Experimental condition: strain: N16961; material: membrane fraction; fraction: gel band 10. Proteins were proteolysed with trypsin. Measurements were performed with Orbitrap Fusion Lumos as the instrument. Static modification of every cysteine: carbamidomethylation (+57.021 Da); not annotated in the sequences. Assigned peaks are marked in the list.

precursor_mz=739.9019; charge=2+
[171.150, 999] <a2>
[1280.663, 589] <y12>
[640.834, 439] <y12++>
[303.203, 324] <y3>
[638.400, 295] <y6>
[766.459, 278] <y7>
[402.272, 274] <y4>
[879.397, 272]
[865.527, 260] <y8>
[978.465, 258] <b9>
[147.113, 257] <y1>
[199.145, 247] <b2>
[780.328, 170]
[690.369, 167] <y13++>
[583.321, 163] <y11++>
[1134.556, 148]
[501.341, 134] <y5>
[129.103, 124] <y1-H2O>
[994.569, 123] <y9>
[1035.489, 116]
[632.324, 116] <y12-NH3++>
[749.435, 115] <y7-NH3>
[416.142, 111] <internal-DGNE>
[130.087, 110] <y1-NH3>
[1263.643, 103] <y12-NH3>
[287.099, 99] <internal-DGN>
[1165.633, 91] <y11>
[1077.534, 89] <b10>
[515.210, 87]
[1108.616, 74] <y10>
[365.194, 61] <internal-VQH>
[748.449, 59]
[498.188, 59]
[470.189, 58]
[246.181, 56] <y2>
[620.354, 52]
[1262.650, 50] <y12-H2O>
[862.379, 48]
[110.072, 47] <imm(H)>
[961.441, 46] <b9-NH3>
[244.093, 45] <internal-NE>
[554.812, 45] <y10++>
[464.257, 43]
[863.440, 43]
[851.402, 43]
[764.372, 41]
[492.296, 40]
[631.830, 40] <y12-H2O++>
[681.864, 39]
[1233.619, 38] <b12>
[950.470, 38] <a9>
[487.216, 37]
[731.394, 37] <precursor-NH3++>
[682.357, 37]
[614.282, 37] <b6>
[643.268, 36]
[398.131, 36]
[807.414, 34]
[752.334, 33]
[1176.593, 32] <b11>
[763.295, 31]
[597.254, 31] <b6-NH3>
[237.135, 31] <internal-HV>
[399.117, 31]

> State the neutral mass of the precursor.
A neutral mass of 1477.789 Da follows from (m/z − 1.00728) × 2.

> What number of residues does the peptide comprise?
Length: 14 residues.

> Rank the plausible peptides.
VVDGNEVQHVVGVK
Estimated probability: 99%

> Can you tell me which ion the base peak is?
The ion observed at m/z 171.150 is a2. It represents the first 2 residues (VV), charge 1+, minus CO.